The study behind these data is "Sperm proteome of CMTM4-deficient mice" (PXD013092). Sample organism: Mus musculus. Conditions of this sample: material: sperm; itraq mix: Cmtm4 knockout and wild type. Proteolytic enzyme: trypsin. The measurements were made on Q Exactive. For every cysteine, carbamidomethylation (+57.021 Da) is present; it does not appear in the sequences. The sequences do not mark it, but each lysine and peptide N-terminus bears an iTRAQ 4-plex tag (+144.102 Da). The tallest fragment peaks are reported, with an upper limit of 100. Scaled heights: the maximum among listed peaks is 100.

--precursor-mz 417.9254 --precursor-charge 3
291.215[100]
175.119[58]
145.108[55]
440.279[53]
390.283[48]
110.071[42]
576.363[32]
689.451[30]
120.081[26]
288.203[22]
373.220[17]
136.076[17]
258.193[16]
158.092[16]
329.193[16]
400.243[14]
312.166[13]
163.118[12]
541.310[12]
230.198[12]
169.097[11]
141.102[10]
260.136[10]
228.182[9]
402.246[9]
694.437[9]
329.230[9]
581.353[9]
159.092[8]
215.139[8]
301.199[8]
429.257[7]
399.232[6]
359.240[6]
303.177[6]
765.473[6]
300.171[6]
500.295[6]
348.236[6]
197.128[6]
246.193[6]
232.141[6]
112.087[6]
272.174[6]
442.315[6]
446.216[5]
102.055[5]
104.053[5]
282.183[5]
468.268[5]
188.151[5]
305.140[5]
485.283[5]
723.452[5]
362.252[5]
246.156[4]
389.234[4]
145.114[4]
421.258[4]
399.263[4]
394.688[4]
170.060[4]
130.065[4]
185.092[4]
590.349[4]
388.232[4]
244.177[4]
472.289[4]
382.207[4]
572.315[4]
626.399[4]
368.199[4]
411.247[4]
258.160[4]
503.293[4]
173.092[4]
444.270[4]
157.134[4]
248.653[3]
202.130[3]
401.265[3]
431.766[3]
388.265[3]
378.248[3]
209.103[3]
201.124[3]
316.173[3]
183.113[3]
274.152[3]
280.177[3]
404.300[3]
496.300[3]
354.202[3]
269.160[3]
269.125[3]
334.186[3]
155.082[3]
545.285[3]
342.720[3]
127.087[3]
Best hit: LDPALIRPGR
Confidence: 25%
Competing matches: LDPALLRPGR, 25%; IDPAILRPGR, 25%; IDPALLRPGR, 25%
Measured neutral mass: 1250.754 Da
Peak assignments (first sequence): 112.087 = imm. R-NH3, 145.108 = intact tag, 158.092 = y1-NH3, 175.119 = y1, 230.198 = a1, 232.141 = y2, 258.193 = b1, 282.183 = internal-PAL, 312.166 = y3-NH3, 329.193 = y3, 373.220 = b2, 431.766 = y8-NH3++, 440.279 = y8++, 468.268 = y4-NH3, 541.310 = b4, 581.353 = y5-NH3, 694.437 = y6-NH3, 765.473 = y7-NH3